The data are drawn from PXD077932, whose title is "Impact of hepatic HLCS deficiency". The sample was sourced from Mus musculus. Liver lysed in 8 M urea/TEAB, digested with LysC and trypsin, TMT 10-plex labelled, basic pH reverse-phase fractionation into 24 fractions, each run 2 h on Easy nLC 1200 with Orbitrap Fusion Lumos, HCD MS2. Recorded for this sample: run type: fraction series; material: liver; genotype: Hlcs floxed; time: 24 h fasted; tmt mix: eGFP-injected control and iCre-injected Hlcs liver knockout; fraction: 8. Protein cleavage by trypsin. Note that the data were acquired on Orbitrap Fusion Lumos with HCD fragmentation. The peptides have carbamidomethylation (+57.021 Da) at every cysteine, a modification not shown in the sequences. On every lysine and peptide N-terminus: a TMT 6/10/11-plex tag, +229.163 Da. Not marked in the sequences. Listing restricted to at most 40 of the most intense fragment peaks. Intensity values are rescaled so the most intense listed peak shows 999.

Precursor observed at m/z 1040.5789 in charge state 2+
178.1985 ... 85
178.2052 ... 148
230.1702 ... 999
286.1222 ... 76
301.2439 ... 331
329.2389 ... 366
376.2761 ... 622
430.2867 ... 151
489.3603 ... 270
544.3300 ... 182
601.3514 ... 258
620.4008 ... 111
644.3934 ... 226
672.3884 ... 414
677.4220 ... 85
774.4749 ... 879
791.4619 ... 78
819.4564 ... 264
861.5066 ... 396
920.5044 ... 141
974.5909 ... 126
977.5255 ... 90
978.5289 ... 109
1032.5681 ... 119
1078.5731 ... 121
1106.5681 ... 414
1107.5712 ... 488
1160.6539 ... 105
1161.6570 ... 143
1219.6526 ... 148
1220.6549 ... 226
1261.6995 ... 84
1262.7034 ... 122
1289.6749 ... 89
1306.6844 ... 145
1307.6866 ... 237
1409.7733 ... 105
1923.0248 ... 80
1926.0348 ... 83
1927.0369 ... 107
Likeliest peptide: VTNGAFTGEISPGMIK [secure]
PTMs: only the fixed ones
Formula: C87[13C]8H156N20[15N]2O27S
Bonds covered: 15 of 15
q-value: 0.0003
Source protein: Triosephosphate isomerase (Tpi1, P17751)
Location: 70-85
Species: Mus musculus
Measured neutral mass: 2079.143 Da
Order not fixed by the main ion series: none
Identified fragments: cleaved tag at 230.17, internal PGM at 286.12, a1 at 301.24, b1 at 329.24, y1 at 376.28, b2 at 430.29, y2 at 489.36, b3 at 544.33, b4 at 601.35, y3 at 620.40, a5 at 644.39, b5 at 672.39, y4 at 677.42, y5 at 774.47, a6 at 791.46, b6 at 819.46, y6 at 861.51, b7 at 920.50, y7 at 974.59, b8 at 977.53, b8+i at 978.53, a9 at 1078.57, b9 at 1106.57, b9+i at 1107.57, y9 at 1160.65, y9+i at 1161.66, b10 at 1219.65, y10 at 1261.70, y10+i at 1262.70, b11 at 1306.68